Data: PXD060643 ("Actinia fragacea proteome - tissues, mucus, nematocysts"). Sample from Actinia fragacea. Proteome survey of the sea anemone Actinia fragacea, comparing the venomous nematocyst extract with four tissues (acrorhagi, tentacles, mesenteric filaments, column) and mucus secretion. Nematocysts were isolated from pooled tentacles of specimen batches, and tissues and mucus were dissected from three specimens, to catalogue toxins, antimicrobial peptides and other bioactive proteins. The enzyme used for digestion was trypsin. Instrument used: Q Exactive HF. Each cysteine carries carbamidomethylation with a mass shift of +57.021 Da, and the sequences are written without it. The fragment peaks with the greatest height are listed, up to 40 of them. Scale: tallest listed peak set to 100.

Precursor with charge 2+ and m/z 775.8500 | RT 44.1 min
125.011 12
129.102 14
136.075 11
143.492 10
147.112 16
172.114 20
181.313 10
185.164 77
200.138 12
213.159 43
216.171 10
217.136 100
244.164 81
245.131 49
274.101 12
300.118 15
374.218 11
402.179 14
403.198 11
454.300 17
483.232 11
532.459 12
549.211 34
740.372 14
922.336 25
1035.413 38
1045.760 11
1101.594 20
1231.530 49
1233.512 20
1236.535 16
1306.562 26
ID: MIASLLDDNDDSNK - high
Mods: none | Elemental formula: C62H103N17O27S | Precursor mass error: -4.9 ppm | Source protein: Talin-2-like (LOC116304195, A0A6P8IU60)
Peak labels:
- a2, 217.136
- b2, 245.131
- y9, 1035.413
- y12, 1306.562
- y8, 922.336
- y1, 147.112
- y1-H2O, 129.102
- b4, 403.198